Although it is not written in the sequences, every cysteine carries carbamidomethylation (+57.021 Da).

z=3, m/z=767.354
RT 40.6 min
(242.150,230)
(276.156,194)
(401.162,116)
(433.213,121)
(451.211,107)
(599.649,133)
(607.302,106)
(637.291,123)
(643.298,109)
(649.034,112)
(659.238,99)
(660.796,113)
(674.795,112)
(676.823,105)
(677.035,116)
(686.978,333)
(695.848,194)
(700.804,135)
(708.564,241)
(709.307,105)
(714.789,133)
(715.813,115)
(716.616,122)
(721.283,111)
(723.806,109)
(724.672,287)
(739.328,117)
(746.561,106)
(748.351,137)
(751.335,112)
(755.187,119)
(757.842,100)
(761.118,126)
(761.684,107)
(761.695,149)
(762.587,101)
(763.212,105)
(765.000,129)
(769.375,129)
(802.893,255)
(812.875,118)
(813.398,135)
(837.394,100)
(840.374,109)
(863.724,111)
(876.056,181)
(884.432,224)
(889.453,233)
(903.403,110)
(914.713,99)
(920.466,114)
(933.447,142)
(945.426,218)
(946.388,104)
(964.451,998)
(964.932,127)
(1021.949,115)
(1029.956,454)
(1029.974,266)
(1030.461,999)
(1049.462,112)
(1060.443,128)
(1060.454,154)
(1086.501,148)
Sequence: GALMCYDVHNHLSFEHLEK (highly likely, 90%)
Modifications: only the fixed ones; Theoretical neutral mass: 2299.0514 Da; Explained intensity: 43%; Bonds covered: 9 of 18; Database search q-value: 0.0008; From protein: GTP-binding protein (NEF87_002033, A0ABY6HQG9); Position in protein: 226-244; Species: Candidatus Lokiarchaeum; Neutral mass: 2299.040 Da
Ion assignments: 242.150 [b3] | 276.156 [y2] | 686.978 [y16³⁺] | 695.848 [y11²⁺] | 724.672 [y17³⁺] | 748.351 [y18³⁺] | 761.684 [precursor-NH3³⁺] | 802.893 [y13²⁺] | 884.432 [y14²⁺] | 889.453 [y7] | 964.451 [y15²⁺] | 1029.956 [y16²⁺] | 1030.461 [y16²⁺+i] | 1086.501 [y17²⁺]

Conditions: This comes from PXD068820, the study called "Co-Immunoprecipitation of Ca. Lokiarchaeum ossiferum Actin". This one is from Candidatus Lokiarchaeum ossiferum. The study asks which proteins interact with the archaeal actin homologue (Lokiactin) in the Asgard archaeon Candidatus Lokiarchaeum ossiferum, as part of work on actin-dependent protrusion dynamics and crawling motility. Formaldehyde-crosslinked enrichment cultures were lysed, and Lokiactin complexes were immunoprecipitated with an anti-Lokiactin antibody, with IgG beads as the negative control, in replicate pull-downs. Experimental condition: material: formaldehyde-crosslinked cell lysate; treatment: IgG beads (control); extract: immunoprecipitation, on-bead digest. Proteolytic enzyme: trypsin. The spectra were recorded on timsTOF HT.